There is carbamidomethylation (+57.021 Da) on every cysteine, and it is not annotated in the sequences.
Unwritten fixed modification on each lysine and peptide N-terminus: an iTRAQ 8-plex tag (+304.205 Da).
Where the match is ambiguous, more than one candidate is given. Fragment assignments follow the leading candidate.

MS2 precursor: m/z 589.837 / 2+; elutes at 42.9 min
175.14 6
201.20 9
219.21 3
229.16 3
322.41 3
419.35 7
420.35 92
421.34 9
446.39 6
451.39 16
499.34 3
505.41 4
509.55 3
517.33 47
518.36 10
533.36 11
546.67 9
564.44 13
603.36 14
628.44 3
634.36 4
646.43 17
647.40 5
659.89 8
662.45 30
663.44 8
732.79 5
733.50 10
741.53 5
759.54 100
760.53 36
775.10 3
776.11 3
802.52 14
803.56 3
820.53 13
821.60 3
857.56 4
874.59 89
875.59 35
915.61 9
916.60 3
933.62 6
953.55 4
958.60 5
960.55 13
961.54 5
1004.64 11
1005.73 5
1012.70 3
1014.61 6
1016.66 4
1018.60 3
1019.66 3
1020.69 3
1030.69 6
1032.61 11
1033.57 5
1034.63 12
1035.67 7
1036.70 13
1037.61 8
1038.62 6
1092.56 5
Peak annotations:
y1 175.14
y4 446.39
y5 517.33
y6 646.43
y7 759.54
b1 420.35
b2 533.36
b3 662.45
b4 733.50
b5 820.53
b6 933.62
b7 1004.64
y2-NH3 229.16
y5-H2O 499.34
y6-H2O 628.44
y7-H2O 741.53
b5-H2O 802.52
b6-H2O 915.61
a2 505.41
a3 634.36
b1 13C 421.34
y5 13C 518.36
y6 13C 647.40
b3 13C 663.44
y7 13C 760.53
b5-H2O 13C 803.56
b5 13C 821.60
b6-H2O 13C 916.60
b7 13C 1005.73
Match: DLEASIAR
Confidence: almost certain, 99%
Close rivals: nothing close
Chemical formula: C43[13C]7H87N14[15N]O17
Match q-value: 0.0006
Measured neutral mass: 1177.659 Da

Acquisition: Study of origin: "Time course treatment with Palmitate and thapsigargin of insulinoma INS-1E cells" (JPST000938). Organism of origin: Rattus rattus. Digestion of the proteins employed trypsin. Tandem mass spectra were obtained on LTQ Orbitrap Velos by means of CID fragmentation. Expect fragment mass errors of up to 0.5 m/z.